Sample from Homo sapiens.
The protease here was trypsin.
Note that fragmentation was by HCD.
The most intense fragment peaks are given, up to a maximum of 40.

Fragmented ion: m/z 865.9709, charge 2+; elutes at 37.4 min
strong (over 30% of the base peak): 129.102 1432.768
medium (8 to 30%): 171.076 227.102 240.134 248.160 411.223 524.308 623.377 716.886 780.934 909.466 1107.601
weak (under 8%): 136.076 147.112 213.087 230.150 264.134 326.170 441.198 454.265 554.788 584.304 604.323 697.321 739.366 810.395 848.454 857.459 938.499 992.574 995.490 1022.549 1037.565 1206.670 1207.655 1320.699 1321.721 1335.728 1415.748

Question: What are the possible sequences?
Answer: (ac)-QKPEVDQQIVIYTK
Match probability: 99%

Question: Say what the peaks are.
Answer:
- y1, 147.112
- y2, 248.160
- y3, 411.223
- y4, 524.308
- y5, 623.377
- y8, 992.574
- y9, 1107.601
- y10, 1206.670
- y11, 1335.728
- y12, 1432.768
- y12^2, 716.886
- y13^2, 780.934
- b1, 171.076
- b6, 739.366
- b8, 995.490
- b9^2, 554.788
- b10^2, 604.323
- b11, 1320.699
- y1-H2O, 129.102
- y2-H2O, 230.150
- y12-NH3, 1415.748
- p-NH3^2, 857.459
- internal PE, 227.102
- internal PEV, 326.170
- internal PEVD, 441.198
- internal KPEV, 454.265
- imm Y, 136.076

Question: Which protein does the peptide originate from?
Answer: Tetraspanin-5 (TSPAN5, P62079), residues 206 to 219.

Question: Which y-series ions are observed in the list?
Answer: y1, y2, y3, y4, y5, y8, y9, y10, y11, y12 and y13.

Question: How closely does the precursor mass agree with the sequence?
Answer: Since the calculated m/z is 865.9698, the error works out to +1.3 ppm.

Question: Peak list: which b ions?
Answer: b1, b6, b8, b9, b10 and b11.